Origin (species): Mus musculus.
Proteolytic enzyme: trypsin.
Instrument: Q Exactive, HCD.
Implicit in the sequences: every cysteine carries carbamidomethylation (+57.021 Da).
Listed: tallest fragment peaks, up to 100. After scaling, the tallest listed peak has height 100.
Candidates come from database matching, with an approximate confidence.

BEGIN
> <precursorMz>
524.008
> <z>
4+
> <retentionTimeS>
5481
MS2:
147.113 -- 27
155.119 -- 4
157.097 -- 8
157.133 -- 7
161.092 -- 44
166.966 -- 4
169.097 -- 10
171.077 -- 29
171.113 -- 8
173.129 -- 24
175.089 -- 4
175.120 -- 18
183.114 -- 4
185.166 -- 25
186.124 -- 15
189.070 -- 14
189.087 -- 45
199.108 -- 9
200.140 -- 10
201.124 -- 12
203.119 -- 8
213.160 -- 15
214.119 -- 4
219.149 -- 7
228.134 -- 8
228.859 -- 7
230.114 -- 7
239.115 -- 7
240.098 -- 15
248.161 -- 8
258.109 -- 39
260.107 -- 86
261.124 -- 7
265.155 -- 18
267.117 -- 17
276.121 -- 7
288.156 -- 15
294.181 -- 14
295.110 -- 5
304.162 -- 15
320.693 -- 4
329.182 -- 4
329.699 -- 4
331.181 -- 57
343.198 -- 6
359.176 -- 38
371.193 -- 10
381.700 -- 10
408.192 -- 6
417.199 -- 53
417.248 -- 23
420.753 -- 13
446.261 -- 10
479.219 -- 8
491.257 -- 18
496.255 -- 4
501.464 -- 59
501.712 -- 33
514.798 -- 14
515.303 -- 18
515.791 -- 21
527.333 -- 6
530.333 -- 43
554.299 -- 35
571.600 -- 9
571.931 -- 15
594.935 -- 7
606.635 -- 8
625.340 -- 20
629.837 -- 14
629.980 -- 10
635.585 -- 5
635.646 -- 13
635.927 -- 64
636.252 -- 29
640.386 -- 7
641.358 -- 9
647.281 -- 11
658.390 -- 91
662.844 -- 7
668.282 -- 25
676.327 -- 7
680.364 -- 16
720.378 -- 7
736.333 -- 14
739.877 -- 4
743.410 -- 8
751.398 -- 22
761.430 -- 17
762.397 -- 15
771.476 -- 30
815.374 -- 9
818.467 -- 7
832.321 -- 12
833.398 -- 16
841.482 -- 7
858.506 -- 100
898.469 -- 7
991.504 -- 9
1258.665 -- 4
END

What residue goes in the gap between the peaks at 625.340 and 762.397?
Taking the difference yields 137.057, in agreement with histidine (H), residue mass 137.059.

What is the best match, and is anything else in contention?
- STSSSFHTPAVTQHAPYFK | high

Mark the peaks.
189.087 b2, 161.092 a2, 258.109 b3-H2O, 554.299 y4, 171.077 b2-H2O, 147.113 y1, 625.340 y5, 680.364 y12++, 762.397 y6, 294.181 y2, 629.837 y11++, 635.646 y17+++, 381.700 y6++, 991.504 y8, 606.635 y16+++, 276.121 b3, 739.877 y13-H2O++, 496.255 y8++, 1258.665 y11

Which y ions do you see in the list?
y1, y2, y4, y5, y6, y8, y11, y12, y16 and y17.

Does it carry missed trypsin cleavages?
Missed sites: 0.